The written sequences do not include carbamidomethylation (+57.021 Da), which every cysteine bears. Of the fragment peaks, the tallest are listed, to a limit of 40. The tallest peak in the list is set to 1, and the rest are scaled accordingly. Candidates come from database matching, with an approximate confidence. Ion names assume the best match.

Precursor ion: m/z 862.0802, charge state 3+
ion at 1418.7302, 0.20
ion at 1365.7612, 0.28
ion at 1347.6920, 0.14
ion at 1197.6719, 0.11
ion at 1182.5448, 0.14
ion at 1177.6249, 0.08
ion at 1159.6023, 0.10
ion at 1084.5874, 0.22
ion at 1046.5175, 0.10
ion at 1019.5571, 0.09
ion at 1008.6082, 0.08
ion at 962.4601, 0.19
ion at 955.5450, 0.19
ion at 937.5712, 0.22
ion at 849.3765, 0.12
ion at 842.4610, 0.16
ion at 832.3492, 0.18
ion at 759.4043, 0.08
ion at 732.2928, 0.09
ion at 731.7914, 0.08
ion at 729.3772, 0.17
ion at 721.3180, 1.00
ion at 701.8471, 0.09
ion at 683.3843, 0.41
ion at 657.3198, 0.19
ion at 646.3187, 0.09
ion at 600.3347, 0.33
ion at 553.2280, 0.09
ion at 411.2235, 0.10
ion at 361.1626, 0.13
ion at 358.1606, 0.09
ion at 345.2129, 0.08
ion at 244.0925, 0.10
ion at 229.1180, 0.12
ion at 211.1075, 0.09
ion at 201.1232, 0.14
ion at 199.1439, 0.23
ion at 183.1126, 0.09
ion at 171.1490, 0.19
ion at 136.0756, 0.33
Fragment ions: 553.23 [y5]; 721.32 [y7]; 361.16 [y7^2]; 849.38 [y8]; 962.46 [y9]; 1182.54 [y11]; 1046.52 [b10]; 1159.60 [b11]; 657.32 [y7-CH4SO]; 832.35 [y8-NH3]; 244.09 [internal AGD]; 136.08 [immonium Y]
Proposed sequence: QEGLM(+15.99)IASSLLNEGYLQPAGDM(+15.99)SK
Est. probability: 0.90
Formula: C109H178N28O40S2; Theoretical neutral mass: 2583.2197 Da; Error: -0.3 ppm; Explained intensity: 39%; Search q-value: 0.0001; Protein match: Pleckstrin (PLEK, P08567); Protein's organism: Homo sapiens; Residues whose order the peaks leave open: Q1-L10, N12-E13, G14-Y15, P18-A19, G20-K24
Further peaks fit a co-eluting peptide: EVEPALELLEPIDQK/2 at m/z 861.96, with 229.12 [b2]; 358.16 [b3]; 600.33 [y5]; 729.38 [y6]; 842.46 [y7]; 955.55 [y8]; 1084.59 [y9]; 1197.67 [y10]; 1365.76 [y12]

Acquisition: The origin of the sample is Homo sapiens. Sample details: material: PBMC-derived macrophages; treatment: IFN-gamma; dose: 10 ng/mL; time: 48 h; medium: RPMI-1640 with 5% human serum and M-CSF. Proteins were subjected to digestion with trypsin. The instrument was Orbitrap Exploris 480, and the fragmentation method was HCD.